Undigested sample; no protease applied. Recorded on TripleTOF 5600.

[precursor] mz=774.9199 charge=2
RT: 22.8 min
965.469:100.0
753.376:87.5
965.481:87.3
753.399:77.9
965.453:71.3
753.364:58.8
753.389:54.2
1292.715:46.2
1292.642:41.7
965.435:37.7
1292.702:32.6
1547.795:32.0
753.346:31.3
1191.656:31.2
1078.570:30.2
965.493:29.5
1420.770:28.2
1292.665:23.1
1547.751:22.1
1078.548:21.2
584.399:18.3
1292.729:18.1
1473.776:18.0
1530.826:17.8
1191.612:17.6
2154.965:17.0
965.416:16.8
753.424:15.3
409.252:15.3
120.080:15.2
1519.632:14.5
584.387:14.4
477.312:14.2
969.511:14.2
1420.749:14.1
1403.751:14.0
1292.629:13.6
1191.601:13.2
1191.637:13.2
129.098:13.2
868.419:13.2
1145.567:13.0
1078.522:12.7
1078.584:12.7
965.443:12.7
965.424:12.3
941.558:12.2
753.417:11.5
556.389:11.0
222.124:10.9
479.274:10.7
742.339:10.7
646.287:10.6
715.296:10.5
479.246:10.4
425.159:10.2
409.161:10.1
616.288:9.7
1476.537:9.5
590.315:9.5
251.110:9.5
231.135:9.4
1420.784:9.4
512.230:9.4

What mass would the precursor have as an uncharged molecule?
The value is 1547.825 Da, the product of (m/z − 1.00728) and 2.

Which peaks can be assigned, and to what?
590.32: y5, 753.38: y6 +Y, 868.42: y7 +D, 965.45: y8 +P, 1078.55: y9 +I, 1191.61: y10 +I, 1292.67: y11 +T, 1420.75: y12 +Q, 584.39: b5, 1473.78: b12, 1403.75: y12-NH3, 556.39: a5

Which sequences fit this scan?
- KQTIIPDYRNMIG - 99%

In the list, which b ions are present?
b5 and b12.

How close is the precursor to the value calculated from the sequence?
Theoretical m/z = 774.9138, thus error = +7.9 ppm.

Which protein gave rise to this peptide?
Immunoglobulin heavy constant gamma 1 (IGHG1, P01857), residues 384 to 396; it is shared, with other genes numbering 1.